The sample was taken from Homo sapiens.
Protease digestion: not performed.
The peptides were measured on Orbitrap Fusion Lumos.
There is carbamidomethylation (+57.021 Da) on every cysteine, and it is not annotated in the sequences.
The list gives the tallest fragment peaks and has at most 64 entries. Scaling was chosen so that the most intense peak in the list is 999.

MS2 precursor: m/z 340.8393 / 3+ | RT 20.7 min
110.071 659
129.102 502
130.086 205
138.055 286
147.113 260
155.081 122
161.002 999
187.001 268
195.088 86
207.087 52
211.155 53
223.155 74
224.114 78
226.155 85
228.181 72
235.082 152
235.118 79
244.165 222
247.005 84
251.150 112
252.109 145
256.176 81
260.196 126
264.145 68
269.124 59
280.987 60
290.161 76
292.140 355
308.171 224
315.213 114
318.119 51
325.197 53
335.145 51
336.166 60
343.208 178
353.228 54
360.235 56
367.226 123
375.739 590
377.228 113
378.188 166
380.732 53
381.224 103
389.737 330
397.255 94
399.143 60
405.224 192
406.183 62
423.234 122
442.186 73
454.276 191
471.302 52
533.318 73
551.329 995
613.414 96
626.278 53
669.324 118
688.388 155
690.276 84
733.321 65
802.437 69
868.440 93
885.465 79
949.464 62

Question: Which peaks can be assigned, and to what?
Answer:
y5: 551.329
imm(H): 110.071
y1-H2O: 129.102
int. HPG: 292.140
y1: 147.113
int. GHL: 308.171
y1-NH3: 130.086
int. PGHL: 405.224
y4: 454.276
y6: 688.388
y2: 260.196
b2-CH4SO: 155.081
y3: 397.255
y8-CH4SO: 885.465
y7: 802.437
b4-CH4SO: 406.183
y8: 949.464
int. M[Oxidation]NH: 399.143
b3-CH4SO: 269.124

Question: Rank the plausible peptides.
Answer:
- AM[Oxidation]NHPGHLK (high)